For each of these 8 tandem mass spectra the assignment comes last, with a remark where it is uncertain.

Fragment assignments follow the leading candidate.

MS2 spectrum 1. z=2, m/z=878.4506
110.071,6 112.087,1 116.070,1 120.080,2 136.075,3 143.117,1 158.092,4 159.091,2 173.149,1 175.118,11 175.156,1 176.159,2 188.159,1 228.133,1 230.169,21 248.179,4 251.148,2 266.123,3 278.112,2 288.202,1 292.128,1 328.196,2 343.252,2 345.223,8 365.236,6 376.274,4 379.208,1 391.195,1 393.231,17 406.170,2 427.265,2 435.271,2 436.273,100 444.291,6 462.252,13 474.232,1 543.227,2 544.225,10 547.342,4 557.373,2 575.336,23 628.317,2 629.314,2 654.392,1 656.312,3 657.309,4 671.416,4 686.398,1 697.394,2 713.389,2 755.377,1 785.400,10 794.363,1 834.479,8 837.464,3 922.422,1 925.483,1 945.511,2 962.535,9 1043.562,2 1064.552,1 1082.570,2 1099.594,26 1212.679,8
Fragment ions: 175.118 = y1 +R, 288.202 = y2 +L, 345.223 = y3 +G, 444.291 = y4 +V, 557.373 = y5 +I, 671.416 = y6 +N, 834.479 = y7 +Y, 962.535 = y8 +Q, 1099.594 = y9 +H, 1212.679 = y10 +L, 393.231 = b1 +[+229.1629]-Y, 544.225 = b2 +C[+47.9847], 657.309 = b3 +L, 794.363 = b4 +H, 922.422 = b5 +Q, 158.092 = y1-NH3, 328.196 = y3-NH3, 427.265 = y4-NH3, 654.392 = y6-NH3, 945.511 = y8-NH3, 1082.570 = y9-NH3, 365.236 = a1, 629.314 = a3, 379.208 = internal LHQ, 391.195 = internal YNI, 406.170 = internal QYN, 543.227 = internal HQYN, 110.071 = imm(H), 112.087 = imm(R-NH3), 136.075 = imm(Y), 230.169 = whole tag
Assignment: [+229.1629]-YC[+47.9847]LHQYNIVGLR
Confidence: 0.90
Could also be: none close
Elemental formula: C75[13C]4H123N20[15N]O22S
Monoisotopic mass: 1754.8977 Da
Explained intensity: 47%
Cleavages seen: 11 of 11
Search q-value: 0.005

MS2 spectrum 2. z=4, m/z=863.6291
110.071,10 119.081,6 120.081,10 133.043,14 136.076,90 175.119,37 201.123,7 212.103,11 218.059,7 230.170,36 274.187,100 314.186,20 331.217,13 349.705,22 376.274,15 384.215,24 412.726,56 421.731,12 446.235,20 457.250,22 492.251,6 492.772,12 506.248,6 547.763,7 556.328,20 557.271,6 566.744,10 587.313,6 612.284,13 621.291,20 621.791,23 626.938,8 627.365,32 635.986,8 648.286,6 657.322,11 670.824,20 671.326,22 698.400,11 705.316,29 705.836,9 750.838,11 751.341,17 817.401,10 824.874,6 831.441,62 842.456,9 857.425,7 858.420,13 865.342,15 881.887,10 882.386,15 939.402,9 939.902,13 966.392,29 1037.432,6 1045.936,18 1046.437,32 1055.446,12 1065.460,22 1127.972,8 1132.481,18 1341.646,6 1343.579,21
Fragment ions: 175.119 = y1 +R, 274.187 = y2 +V, 446.235 = y4 +GD, 648.286 = y6 +SD, 705.316 = y7 +G, 865.342 = y8 +C[+57.0215], 966.392 = y9 +T, 1065.460 = y10 +V, 587.313 = b3 +[+229.1629]-YGH, 817.401 = b5 +TE, 506.248 = b7++ +GH, 621.291 = b9++ +TE, 670.824 = b10++ +V, 750.838 = b11++ +C[+57.0215], 881.887 = b13++ +FD, 939.402 = b14++ +D, 547.763 = b8-H2O++, 612.284 = b9-H2O++, 1045.936 = b17-H2O++, 201.123 = internal VT, 218.059 = internal C[+57.0215]G, 110.071 = imm(H), 120.081 = imm(F), 133.043 = imm(C(cam)), 136.076 = imm(Y), 230.170 = whole tag, 621.791 = b9++ iso1, 671.326 = b10++ iso1, 751.341 = b11++ iso1, 882.386 = b13++ iso1, 939.902 = b14++ iso1, 1046.437 = b17-H2O++ iso1
Assignment: [+229.1629]-YGHTEGHTEVC[+57.0215]FDDSGSYIVTC[+57.0215]GSDGDVR selected as M+2
Confidence: 0.99
Could also be: none close
Elemental formula: C141[13C]4H214N39[15N]O54S2
Monoisotopic mass: 3448.4775 Da
Explained intensity: 58%
Cleavages seen: 16 of 28
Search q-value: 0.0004

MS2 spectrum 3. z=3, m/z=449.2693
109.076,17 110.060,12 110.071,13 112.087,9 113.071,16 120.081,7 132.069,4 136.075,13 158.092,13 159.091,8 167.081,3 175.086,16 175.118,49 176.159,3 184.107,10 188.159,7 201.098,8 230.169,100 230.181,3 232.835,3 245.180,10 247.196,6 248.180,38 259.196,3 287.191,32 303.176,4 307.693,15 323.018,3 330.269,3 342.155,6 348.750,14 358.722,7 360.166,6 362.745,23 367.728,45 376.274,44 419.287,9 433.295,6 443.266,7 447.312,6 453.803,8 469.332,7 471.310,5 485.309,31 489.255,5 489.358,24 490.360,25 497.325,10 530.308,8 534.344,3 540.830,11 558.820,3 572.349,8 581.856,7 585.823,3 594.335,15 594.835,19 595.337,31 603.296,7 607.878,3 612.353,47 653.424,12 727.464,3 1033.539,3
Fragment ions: 175.118 = y1 +R, 367.728 = y3++ +K[+229.1629]W[+15.9949], 530.308 = y6++ +PLD, 287.191 = b1 +[+229.1629]-G, 497.325 = b3 +PL, 612.353 = b4 +D, 485.309 = b5++ +K[+229.1629], 158.092 = y1-NH3, 360.166 = y2-NH3, 259.196 = a1, 469.332 = a3, 443.266 = prec-H2O+++, 112.087 = imm(R-NH3), 159.091 = imm(W), 230.169 = whole tag
Assignment: [+229.1629]-GPLDK[+229.1629]W[+15.9949]R
Confidence: 0.90
Could also be: none close
Elemental formula: C56[13C]8H102N14[15N]2O15
Monoisotopic mass: 1344.7920 Da
Explained intensity: 42%
Cleavages seen: 5 of 6
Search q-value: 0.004

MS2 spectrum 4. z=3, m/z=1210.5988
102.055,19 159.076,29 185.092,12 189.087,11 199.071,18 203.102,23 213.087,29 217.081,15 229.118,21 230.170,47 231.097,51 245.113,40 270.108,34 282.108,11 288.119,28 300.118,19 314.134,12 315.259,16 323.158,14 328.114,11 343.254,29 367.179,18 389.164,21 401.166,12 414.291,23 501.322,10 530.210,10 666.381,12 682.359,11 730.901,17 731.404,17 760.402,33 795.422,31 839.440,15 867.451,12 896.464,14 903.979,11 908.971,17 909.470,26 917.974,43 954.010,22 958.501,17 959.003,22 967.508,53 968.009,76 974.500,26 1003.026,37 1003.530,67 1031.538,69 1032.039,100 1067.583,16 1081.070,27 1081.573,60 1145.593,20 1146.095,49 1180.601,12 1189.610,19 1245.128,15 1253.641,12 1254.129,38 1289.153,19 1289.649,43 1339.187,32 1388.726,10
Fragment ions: 343.254 = b1 +[+229.1629]-L, 414.291 = b2 +A, 501.322 = b3 +S, 760.402 = b6 +SGD, 974.500 = b8 +VD, 666.381 = b9++ +K[+229.1629], 730.901 = b10++ +E, 795.422 = b11++ +E, 867.451 = b13++ +SG, 917.974 = b14++ +T, 967.508 = b15++ +V, 1003.026 = b16++ +A, 1031.538 = b17++ +G, 1081.070 = b18++ +V, 1145.593 = b19++ +E, 1253.641 = b21++ +SE, 1289.153 = b22++ +A, 102.055 = y1-H2O, 159.076 = y2-H2O, 288.119 = y3-H2O, 389.164 = y4-H2O, 908.971 = b14-H2O++, 958.501 = b15-H2O++, 959.003 = b15-NH3++, 1180.601 = b20-NH3++, 315.259 = a1, 189.087 = internal ST, 199.071 = internal ES-H2O, 203.102 = internal TE-CO, 213.087 = internal TE-H2O, 217.081 = internal ES, 229.118 = internal VE, 231.097 = internal TE, 230.170 = whole tag, 731.404 = b10++ iso1, 909.470 = b14-H2O++ iso1, 968.009 = b15++ iso1, 1003.530 = b16++ iso1, 1032.039 = b17++ iso1, 1081.573 = b18++ iso1, 1146.095 = b19++ iso1, 1289.649 = b22++ iso1
Assignment: [+229.1629]-LASSGDVDK[+229.1629]EESGTVAGVESEAVVESTETEGT selected as M+2
Confidence: 0.99
Could also be: none close
Elemental formula: C144[13C]8H249N35[15N]2O64
Monoisotopic mass: 3626.7576 Da
Explained intensity: 77%
Cleavages seen: 17 of 31
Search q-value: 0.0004

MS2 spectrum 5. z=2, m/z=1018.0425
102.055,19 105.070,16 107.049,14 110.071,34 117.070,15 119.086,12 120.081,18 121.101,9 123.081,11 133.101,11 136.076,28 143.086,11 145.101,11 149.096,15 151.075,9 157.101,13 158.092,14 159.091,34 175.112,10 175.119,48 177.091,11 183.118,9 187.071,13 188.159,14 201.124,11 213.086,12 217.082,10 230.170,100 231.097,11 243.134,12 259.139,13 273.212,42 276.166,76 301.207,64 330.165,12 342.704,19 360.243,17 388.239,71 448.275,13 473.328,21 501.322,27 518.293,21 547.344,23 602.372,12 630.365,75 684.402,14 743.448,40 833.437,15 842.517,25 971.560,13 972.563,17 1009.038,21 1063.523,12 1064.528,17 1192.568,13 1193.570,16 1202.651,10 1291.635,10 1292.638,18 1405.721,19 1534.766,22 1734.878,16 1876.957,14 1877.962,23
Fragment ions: 175.119 = y1 +R, 276.166 = y2 +T, 518.293 = y4 +LE, 833.437 = y7 +VSE, 1063.523 = y9 +TE, 1192.568 = y10 +E, 1291.635 = y11 +V, 301.207 = b1 +[+229.1629]-A, 388.239 = b2 +S, 501.322 = b3 +I, 630.365 = b4 +E, 743.448 = b5 +L, 842.517 = b6 +V, 971.560 = b7 +E, 158.092 = y1-NH3, 259.139 = y2-NH3, 273.212 = a1, 360.243 = a2, 473.328 = a3, 602.372 = a4, 1009.038 = prec-NH3++, 201.124 = internal SI, 213.086 = internal ET-H2O, 217.082 = internal SE, 231.097 = internal ET, 243.134 = internal IE, 330.165 = internal SIE, 102.055 = imm(E), 230.170 = whole tag, 972.563 = b7 iso1, 1064.528 = y9 iso1, 1193.570 = y10 iso1, 1292.638 = y11 iso1
Assignment: [+229.1629]-ASIELVETEVSELETR selected as M+1
Confidence: 0.99
Could also be: none close
Elemental formula: C84[13C]4H149N20[15N]O33
Monoisotopic mass: 2033.0731 Da
Explained intensity: 65%
Cleavages seen: 11 of 15
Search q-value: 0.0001

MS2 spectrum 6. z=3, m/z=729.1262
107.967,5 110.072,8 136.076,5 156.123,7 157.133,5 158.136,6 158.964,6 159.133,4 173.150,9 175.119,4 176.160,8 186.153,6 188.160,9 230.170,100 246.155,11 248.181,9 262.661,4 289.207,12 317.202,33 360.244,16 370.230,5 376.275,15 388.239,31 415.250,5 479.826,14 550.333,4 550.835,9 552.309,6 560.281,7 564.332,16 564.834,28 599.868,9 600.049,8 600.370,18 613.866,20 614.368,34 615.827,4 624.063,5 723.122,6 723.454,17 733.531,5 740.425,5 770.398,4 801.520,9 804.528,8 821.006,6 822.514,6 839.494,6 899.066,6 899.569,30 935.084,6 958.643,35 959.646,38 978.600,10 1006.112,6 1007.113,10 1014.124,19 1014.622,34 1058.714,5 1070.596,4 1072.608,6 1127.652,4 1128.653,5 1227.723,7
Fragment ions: 376.275 = y1 +K[+229.1629], 733.531 = y2 +K[+229.1629], 958.643 = y4 +PQ, 479.826 = y4++, 899.066 = y11++, 317.202 = b1 +[+229.1629]-S, 388.239 = b2 +A, 770.398 = b7, 1127.652 = b8 +K[+229.1629], 564.332 = b8++, 613.866 = b9++ +V, 370.230 = b2-H2O, 289.207 = a1, 360.244 = a2, 723.122 = prec-NH3+++, 740.425 = internal PGGGNK[+229.1629], 230.170 = whole tag, 564.834 = b8++ iso1, 614.368 = b9++ iso1, 723.454 = prec-NH3+++ iso1, 899.569 = y11++ iso1, 959.646 = y4 iso1, 1128.653 = b8 iso1
Assignment: [+229.1629]-SAPGGGNK[+229.1629]VPQK[+229.1629]K[+229.1629] selected as M+1
Confidence: 0.99
Could also be: none close
Elemental formula: C86[13C]16H174N22[15N]4O25
Monoisotopic mass: 2183.3562 Da
Explained intensity: 60%
Cleavages seen: 7 of 12
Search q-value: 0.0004

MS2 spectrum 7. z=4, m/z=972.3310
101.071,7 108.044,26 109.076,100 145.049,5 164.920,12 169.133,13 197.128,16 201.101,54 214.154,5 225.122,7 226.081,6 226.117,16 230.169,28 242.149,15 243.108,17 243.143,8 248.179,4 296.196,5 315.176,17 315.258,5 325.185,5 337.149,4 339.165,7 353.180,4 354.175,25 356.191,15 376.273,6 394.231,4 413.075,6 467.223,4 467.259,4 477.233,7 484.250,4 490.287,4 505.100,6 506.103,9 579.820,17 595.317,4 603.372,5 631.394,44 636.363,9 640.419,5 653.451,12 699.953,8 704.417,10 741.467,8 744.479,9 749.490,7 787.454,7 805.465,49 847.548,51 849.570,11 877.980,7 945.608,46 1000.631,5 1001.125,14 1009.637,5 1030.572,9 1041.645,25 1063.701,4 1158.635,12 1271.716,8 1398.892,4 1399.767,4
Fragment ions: 376.273 = y1 +K[+229.1629], 631.394 = y4 +PGT, 744.479 = y5 +L, 1041.645 = y8 +PTV, 1398.892 = y9 +K[+229.1629], 699.953 = y9++, 749.490 = y10++ +V, 847.548 = y12++ +PV, 945.608 = y14++ +PV, 1009.637 = y15++ +Q, 490.287 = b2 +[+229.1629]-IM[+15.9949], 603.372 = b3 +L, 704.417 = b4 +T, 805.465 = b5 +T, 1030.572 = b7 +PQ, 1158.635 = b8 +Q, 1271.716 = b9 +I, 1399.767 = b10 +Q, 1000.631 = y15-H2O++, 1001.125 = y15-NH3++, 640.419 = b4-CH4SO, 741.467 = b5-CH4SO, 787.454 = b5-H2O, 315.258 = a1, 296.196 = internal VPV, 325.185 = internal QPV, 354.175 = internal PQQ, 356.191 = internal QLN, 467.259 = internal PQQI, 484.250 = internal QLNQ, 595.317 = internal PQQIQ, 653.451 = internal PVVK[+229.1629], 849.570 = internal PVPVVK[+229.1629], 101.071 = imm(Q), 230.169 = whole tag
Assignment: [+229.1629]-IM[+15.9949]LTTPQQIQLNQLQPVPVVK[+229.1629]PTVLPGTK[+229.1629] selected as M+1
Confidence: 0.95
Could also be: none close
Elemental formula: C169[13C]12H309N40[15N]3O47S
Monoisotopic mass: 3884.3145 Da
Explained intensity: 53%
Cleavages seen: 17 of 28
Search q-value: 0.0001

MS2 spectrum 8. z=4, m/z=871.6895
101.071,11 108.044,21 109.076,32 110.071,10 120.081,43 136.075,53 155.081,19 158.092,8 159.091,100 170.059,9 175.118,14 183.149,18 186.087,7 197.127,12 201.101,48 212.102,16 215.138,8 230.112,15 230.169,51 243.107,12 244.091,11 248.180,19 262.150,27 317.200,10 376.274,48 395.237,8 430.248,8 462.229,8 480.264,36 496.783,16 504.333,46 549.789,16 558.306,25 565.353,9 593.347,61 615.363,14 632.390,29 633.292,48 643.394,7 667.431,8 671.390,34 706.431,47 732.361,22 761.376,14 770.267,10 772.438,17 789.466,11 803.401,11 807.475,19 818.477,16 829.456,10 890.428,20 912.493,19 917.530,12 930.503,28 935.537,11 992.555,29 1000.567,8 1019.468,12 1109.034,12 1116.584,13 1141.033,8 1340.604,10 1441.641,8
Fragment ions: 376.274 = y1 +K[+229.1629], 504.333 = y2 +Q, 632.390 = y3 +Q, 818.477 = y4 +W, 917.530 = y5 +V, 1141.033 = y15++, 317.200 = b1 +[+229.1629]-S, 480.264 = b2 +Y, 593.347 = b3 +I, 706.431 = b4 +L, 807.475 = b5 +T, 935.537 = b6 +Q, 992.555 = b7 +G, 615.363 = y3-NH3, 1000.567 = y6-CH4SO, 1109.034 = y15-CH4SO++, 789.466 = b5-H2O, 565.353 = a3, 155.081 = internal GP, 158.092 = internal QG-CO, 186.087 = internal QG, 197.127 = internal LT-H2O, 212.102 = internal TQ-H2O, 215.138 = internal LT, 230.112 = internal TQ, 101.071 = imm(Q), 110.071 = imm(H), 120.081 = imm(F), 136.075 = imm(Y), 159.091 = imm(W), 230.169 = whole tag
Assignment: [+229.1629]-SYILTQGPLPN[+0.9840]TC[+57.0215]C[+57.0215]HFWLM[+15.9949]VWQQK[+229.1629] selected as M+1
Confidence: 0.80
Could also be: [+229.1629]-SYILTQGPLPNTC[+57.0215]C[+57.0215]HFWLM[+15.9949]VWQQK[+229.1629] selected as M+2 - 0.05
A deamidated peptide is hard to tell from a heavier isotope of the unmodified one.

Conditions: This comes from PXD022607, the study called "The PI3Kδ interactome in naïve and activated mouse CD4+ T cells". organism=Mus musculus. Conditions of this sample: material: CD4+ T cell blasts; extract: streptavidin affinity purification; mixed: p110δ-AviTag vs control pull-down, unstimulated vs TCR-stimulated. For digestion, trypsin was used. The spectra come from Q Exactive Plus, and fragmentation was by HCD.